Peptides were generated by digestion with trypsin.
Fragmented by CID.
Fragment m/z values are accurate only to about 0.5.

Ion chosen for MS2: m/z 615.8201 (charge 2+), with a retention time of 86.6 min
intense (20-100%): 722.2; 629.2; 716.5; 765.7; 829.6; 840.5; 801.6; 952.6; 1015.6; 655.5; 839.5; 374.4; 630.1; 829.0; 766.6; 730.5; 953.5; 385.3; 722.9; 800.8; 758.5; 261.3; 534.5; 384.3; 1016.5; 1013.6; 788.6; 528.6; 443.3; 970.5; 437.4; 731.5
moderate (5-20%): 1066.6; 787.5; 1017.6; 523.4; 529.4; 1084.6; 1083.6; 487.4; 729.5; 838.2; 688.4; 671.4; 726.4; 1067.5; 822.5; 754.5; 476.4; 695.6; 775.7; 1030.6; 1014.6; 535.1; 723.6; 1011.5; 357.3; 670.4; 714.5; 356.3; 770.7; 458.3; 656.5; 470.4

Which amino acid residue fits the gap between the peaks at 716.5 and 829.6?
The spacing of 113.1 matches leucine or isoleucine (L/I), whose residue mass is 113.1.

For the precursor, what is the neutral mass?
1229.626 Da [(m/z − 1.00728) × 2].

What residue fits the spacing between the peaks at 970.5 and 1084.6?
Here the gap is 114.1, a match for asparagine (N) with its residue mass of 114.0.

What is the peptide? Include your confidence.
QSGELDNILNK
Estimated confidence: very strong, 99%

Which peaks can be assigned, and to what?
| m/z | ion |
|---|---|
| 261.3 | y2 |
| 356.3 | y3-H2O |
| 357.3 | y3-NH3 |
| 374.4 | y3 |
| 384.3 | b4-H2O |
| 385.3 | b4-NH3 |
| 470.4 | y4-NH3 |
| 487.4 | y4 |
| 716.5 | y6 |
| 726.4 | b7-H2O |
| 829.6 | y7 |
| 839.5 | b8-H2O |
| 840.5 | b8-NH3 |
| 952.6 | b9-H2O |
| 953.5 | b9-H2O M+1 |
| 970.5 | b9 |
| 1015.6 | y9 |
| 1016.5 | y9 M+1 |
| 1066.6 | b10-H2O |
| 1084.6 | b10 |

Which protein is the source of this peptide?
D-ribose periplasmic binding protein (rbsB, Q6MLD7, Bdellovibrio bacteriovorus), residues 578 to 588.

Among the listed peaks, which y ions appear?
y2, y3, y4, y6, y7 and y9.